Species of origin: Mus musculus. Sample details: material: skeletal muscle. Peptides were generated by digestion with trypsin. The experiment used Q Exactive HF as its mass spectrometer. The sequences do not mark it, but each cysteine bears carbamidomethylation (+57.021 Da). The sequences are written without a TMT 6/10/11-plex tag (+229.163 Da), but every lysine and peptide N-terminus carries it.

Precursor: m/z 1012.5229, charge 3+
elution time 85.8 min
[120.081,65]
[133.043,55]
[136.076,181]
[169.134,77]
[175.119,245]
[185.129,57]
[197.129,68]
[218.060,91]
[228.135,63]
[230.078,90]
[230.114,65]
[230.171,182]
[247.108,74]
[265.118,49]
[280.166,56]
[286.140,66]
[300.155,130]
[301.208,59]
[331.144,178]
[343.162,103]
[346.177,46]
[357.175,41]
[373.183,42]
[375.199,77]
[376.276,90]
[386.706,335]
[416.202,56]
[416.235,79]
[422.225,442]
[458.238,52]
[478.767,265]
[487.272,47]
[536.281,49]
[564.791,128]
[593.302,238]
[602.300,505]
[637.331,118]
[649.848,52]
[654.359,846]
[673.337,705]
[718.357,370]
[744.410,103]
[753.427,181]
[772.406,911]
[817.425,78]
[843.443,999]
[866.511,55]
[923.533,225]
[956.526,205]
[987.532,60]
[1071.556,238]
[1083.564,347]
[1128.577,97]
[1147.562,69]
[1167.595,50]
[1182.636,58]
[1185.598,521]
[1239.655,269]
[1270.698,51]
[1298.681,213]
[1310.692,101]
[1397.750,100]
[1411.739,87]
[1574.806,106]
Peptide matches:
- GRTGPMGEP(ox)GRPGQGGLEGPSGPMGPK: 20%
- GRTGPM(ox)GEPGRPGQGGLEGPSGPMGPK: 5%
The peaks do not settle the modification site.
Ions assigned, taking the likeliest candidate:
230.171 → whole tag
376.276 → y1
564.791 → b9++
593.302 → b10++
1128.577 → b9
1167.595 → b10-H2O
1185.598 → b10